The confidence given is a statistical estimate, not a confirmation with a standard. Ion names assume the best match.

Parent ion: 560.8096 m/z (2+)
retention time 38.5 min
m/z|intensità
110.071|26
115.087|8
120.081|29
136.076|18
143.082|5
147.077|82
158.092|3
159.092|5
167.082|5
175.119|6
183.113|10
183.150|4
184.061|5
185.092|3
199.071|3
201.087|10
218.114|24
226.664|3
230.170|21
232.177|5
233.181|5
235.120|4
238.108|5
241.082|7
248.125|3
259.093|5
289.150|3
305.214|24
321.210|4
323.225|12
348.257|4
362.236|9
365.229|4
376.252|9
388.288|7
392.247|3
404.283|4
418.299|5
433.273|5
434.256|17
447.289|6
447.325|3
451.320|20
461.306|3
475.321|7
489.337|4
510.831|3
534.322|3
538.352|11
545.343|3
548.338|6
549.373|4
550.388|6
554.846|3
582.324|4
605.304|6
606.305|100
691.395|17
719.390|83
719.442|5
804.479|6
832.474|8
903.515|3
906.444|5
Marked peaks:
y1: 147.077
y2: 218.114
y3: 289.150
b1: 434.256
b3: 606.305
b4: 719.390
b5: 832.474
b6: 903.515
y2-NH3: 201.087
a4: 691.395
a5: 804.479
internal-AA-CO: 115.087
internal-AA: 143.082
whole tag: 305.214
First choice: [+304.2071]-EGDLIAAQ
Probability correct: 98%
Other possibilities: none close
Mods: a TMTpro tag on the N-terminus | Elemental formula: C42[13C]7H82N10[15N]2O17 | Error: -4.5 ppm | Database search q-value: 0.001 | Protein: Prelamin-A/C (LMNA, P02545) | Position in protein: 124-131 | Observed mass: 1119.605 Da | Peptide ends: one end was not made by the enzyme

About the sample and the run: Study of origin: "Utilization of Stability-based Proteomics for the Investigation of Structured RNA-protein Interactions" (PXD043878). The sample comes from Homo sapiens. Sample details: strain: LNCaP; material: nuclear lysate. Protein digestion was performed with trypsin. Note that the data were acquired on Orbitrap Exploris 480 with HCD fragmentation.